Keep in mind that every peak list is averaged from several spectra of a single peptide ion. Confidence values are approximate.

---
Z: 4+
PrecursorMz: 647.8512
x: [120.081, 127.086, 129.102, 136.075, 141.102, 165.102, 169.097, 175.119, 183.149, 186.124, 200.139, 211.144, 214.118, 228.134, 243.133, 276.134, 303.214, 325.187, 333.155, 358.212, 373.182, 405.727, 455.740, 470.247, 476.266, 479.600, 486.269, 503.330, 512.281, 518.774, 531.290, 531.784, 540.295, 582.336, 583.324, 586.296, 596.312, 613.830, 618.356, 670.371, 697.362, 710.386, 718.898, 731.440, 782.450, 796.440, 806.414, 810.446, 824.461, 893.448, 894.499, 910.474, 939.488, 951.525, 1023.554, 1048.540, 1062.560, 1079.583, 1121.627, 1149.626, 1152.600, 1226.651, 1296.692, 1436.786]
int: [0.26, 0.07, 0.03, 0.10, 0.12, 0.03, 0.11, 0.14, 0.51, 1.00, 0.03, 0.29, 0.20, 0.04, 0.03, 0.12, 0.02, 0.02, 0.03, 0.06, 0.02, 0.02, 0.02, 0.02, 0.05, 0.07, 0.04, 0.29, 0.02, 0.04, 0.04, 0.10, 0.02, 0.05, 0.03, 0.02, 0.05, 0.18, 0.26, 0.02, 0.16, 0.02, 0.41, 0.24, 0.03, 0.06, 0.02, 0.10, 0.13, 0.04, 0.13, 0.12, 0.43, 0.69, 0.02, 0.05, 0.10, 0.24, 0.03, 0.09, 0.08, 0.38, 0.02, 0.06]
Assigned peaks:
175.119	y1
303.214	y2
503.330	y4
618.356	y5
731.440	y6
894.499	y7
951.525	y8
476.266	y8^2
1079.583	y9
540.295	y9^2
1226.651	y10
613.830	y10^2
670.371	y11^2
1436.786	y12
718.898	y12^2
479.600	y12^3
214.118	b2
586.296	b5
910.474	b8
455.740	b8^2
1023.554	b9
512.281	b9^2
1152.600	b10
200.139	y3-NH3^2
1062.560	y9-NH3
531.290	y9-H2O^2
531.784	y9-NH3^2
710.386	y12-NH3^2
1121.627	y19-H2O^2
893.448	b8-NH3
186.124	a2
183.149	PI-CO internal
211.144	PI internal
228.134	IN internal
243.133	LE internal
276.134	FQ internal
325.187	PIN internal
333.155	FQG internal
358.212	PIF internal
373.182	DTR internal
486.269	PIFQ internal
120.081	imm. F
136.075	imm. Y
First choice: NVDTRPINLEPIFQGYIDSLKR
Probability: 0.99
Modifications: none | Theoretical neutral mass: 2587.3758 Da | Intensity explained: 80% | Bond coverage: 15 of 21 | Order taken from the database: N1-V2, D3-R5, P6-N8, S19-L20

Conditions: The sample originates from Homo sapiens. Frag. method: HCD.